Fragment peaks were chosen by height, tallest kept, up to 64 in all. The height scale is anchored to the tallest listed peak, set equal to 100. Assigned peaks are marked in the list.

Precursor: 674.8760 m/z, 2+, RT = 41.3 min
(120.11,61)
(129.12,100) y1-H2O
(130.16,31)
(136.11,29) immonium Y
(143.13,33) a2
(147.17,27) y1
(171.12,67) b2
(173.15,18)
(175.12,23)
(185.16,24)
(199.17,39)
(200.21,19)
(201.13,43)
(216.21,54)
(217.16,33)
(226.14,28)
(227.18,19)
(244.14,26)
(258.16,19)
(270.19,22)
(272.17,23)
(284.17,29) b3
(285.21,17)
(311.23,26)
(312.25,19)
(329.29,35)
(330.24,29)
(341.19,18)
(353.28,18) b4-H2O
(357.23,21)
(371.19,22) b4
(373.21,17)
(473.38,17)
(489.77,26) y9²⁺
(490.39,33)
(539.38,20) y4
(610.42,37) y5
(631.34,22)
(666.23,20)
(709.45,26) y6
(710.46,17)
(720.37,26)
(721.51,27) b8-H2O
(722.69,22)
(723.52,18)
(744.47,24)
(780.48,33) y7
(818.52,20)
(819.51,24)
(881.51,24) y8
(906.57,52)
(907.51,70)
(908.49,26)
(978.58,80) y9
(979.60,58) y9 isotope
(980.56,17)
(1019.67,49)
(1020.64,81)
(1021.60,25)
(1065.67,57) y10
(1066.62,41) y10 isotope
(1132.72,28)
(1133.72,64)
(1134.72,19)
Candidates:
1) VAISPTAVAQYTK | 0.99
Modified residues: none
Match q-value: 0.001
Order taken from the database: V1-A2, Q10-T12

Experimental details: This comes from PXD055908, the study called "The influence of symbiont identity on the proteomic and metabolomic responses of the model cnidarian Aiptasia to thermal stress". The specimen is from Exaiptasia diaphana. Recorded for this sample: material: host tissue fraction (symbionts removed). Digestion enzyme: trypsin. The peptide ions were fragmented by HCD; the mass spectrometer was Orbitrap Fusion Lumos. Low-resolution MS/MS; allow 0.5 m/z on fragment masses.